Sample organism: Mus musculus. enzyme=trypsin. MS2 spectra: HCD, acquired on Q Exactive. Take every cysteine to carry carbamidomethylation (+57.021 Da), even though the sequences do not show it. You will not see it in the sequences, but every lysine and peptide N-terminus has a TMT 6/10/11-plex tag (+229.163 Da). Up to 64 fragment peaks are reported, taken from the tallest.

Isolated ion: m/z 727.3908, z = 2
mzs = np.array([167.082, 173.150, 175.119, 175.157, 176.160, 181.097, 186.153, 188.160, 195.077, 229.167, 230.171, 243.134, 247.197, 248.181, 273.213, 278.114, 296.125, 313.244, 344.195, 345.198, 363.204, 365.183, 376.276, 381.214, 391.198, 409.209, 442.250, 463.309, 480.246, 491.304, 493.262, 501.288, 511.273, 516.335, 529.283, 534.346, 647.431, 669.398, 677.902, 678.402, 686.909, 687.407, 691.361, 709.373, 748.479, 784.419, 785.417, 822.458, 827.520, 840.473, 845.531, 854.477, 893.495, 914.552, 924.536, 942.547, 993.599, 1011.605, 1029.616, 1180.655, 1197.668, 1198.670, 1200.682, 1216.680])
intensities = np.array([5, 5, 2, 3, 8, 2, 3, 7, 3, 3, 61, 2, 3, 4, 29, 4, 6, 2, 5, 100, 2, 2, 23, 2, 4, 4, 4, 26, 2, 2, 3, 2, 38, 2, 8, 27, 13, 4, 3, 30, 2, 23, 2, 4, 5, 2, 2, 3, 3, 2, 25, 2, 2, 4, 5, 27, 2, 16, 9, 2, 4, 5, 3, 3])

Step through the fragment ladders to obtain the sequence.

The precursor's neutral mass is 1452.767 Da, given m/z 727.3908 and charge 2+.

Reading from the C-terminal end, the y series starts at water plus a proton (19.018):
y1 376.276: +357.258 = K(+229.16)
y2 463.309: +87.033 = S
y3 534.346: +71.037 = A
y4 647.431: +113.085 = L/I
y5 748.479: +101.048 = T
y6 845.531: +97.052 = P
Beyond the last y ion, up to the whole peptide (MH+): 608.24 = a gap that this step does not resolve

b ladder, starting at 1.007 for a proton, read from the N-terminus:
b1 345.198: +344.191 = D with the terminal +229.16
b2 442.250: +97.052 = P

Given the precursor mass, the b ion at 442.250 and the y ion at 845.531 break bonds that are 167.00 apart: S(+79.97)

With a calculated mass of 1452.763 Da, DPS(ph)PTLASK is the matched peptide. The mass differences alone cannot distinguish L from I.

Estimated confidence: 99%
Fragment assignments: 230.17 (tag ion); 345.20 (b1); 376.28 (y1); 442.25 (b2); 463.31 (y2); 511.27 (b3-H3PO4); 516.34 (y3-H2O); 534.35 (y3); 647.43 (y4); 678.40 (precursor-H3PO4++); 709.37 (b5-H3PO4); 748.48 (y5); 822.46 (b6-H3PO4); 827.52 (y6-H2O); 845.53 (y6); 893.50 (b7-H3PO4); 914.55 (y7-H3PO4); 1011.61 (y8-H3PO4)